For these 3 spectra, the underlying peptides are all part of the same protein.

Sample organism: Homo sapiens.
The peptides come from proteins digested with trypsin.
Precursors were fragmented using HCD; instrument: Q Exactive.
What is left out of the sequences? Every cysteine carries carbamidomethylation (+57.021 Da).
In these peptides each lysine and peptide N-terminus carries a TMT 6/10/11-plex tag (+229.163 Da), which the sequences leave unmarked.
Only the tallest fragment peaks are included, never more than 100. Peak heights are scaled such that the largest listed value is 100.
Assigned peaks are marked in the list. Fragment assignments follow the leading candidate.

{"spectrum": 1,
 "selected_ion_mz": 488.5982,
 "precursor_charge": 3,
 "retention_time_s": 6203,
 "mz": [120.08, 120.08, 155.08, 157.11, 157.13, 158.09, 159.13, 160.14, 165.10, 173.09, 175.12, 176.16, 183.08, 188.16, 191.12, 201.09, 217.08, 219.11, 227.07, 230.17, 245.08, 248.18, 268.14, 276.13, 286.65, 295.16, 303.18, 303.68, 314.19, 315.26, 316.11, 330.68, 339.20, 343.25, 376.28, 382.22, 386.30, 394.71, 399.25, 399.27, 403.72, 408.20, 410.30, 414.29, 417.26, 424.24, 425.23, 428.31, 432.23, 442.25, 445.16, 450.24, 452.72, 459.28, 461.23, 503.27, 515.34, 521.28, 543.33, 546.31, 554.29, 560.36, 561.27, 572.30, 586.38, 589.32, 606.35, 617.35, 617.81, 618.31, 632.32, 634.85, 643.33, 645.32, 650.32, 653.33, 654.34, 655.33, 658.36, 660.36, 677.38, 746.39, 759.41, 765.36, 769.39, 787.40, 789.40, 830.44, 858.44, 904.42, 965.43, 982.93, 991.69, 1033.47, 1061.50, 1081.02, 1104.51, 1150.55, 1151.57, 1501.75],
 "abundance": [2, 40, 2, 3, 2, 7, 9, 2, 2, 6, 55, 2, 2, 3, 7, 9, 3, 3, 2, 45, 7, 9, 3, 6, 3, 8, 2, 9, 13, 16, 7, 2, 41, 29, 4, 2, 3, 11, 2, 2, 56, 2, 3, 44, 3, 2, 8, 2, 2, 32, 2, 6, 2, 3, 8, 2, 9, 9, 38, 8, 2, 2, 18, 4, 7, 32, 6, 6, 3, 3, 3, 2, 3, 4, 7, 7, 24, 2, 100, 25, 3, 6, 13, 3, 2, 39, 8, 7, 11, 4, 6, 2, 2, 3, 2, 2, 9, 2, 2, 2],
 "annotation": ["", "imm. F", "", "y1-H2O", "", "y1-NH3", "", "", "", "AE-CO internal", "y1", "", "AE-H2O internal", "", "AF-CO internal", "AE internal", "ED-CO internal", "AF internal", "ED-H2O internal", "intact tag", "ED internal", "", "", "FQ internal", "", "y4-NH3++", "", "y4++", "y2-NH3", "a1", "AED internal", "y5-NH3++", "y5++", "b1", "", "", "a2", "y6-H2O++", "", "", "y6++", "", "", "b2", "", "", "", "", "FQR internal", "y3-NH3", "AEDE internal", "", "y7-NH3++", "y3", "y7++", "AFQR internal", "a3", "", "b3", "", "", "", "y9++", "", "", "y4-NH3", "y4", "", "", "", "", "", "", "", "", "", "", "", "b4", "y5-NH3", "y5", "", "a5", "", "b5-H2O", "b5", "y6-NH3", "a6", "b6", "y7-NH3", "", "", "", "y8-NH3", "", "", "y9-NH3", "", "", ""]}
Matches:
1. LAEDEAFQRR	very strong, 99%

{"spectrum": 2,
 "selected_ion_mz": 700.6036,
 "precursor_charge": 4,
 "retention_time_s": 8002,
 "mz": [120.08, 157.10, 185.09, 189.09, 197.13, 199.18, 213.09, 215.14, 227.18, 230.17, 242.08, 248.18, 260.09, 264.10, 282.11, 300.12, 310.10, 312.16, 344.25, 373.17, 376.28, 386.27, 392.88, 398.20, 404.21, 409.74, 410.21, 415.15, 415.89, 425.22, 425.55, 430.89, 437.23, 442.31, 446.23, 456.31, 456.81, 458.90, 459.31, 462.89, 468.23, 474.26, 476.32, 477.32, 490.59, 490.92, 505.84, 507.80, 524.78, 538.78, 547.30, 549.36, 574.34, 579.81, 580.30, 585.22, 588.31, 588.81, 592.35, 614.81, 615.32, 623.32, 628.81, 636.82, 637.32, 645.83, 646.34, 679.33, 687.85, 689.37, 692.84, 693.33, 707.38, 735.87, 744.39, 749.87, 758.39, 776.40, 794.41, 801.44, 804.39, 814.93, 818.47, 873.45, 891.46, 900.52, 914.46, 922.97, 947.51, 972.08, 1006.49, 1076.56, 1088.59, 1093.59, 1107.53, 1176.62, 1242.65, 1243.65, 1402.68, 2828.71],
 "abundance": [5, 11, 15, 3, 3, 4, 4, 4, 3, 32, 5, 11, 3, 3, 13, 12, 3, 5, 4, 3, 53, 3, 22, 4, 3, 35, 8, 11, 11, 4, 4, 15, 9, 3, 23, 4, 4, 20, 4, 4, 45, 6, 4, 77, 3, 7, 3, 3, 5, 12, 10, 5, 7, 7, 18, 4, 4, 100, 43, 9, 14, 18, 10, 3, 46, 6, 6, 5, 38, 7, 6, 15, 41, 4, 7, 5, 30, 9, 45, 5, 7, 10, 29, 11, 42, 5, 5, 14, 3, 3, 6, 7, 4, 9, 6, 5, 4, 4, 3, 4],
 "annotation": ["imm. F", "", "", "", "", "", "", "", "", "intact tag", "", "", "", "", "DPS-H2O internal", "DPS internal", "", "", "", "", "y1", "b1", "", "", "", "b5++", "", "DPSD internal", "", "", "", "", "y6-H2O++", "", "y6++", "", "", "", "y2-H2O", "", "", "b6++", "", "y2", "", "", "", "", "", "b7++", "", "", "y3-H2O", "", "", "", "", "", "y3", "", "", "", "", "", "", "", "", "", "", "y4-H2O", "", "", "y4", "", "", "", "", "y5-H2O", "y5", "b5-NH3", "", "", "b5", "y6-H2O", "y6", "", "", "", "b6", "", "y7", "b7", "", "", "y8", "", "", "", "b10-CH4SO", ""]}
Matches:
1. RGLFDEEM[Oxidation]NEILTDPSDDTK	strong, 90%

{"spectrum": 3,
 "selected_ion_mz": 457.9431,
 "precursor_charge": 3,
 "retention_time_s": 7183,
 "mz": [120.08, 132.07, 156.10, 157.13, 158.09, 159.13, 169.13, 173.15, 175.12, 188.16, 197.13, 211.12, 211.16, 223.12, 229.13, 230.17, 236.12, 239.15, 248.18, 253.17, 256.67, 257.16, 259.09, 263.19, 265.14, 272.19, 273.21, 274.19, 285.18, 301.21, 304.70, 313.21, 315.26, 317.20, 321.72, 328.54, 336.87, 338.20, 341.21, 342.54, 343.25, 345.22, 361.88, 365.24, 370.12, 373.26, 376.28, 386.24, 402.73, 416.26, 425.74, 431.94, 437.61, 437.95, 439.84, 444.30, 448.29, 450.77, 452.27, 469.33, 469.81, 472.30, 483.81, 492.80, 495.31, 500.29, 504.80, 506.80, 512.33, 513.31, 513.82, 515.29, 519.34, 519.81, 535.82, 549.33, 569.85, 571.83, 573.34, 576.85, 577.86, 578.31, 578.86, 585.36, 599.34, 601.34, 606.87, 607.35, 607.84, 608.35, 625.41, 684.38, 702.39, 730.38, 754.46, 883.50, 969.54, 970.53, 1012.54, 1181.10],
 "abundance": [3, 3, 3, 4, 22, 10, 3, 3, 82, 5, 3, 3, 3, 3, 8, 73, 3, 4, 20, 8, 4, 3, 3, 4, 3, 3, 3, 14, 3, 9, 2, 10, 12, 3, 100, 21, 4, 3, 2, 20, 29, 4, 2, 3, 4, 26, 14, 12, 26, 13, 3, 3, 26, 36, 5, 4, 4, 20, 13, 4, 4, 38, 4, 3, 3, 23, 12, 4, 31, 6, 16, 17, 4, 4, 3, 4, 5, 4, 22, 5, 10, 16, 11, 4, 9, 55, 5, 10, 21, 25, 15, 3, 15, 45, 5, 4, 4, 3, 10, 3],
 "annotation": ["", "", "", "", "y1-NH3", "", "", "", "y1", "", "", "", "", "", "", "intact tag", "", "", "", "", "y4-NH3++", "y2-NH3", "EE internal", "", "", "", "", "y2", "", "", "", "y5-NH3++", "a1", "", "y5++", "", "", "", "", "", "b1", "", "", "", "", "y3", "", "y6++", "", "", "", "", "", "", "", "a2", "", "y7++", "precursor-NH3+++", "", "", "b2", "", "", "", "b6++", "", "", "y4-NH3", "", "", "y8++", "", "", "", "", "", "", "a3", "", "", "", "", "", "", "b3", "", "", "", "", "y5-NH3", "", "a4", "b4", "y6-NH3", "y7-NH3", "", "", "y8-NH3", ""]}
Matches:
1. IEEEIRVVR	very strong, 99%

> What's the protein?
Plectin (PLEC, Q15149).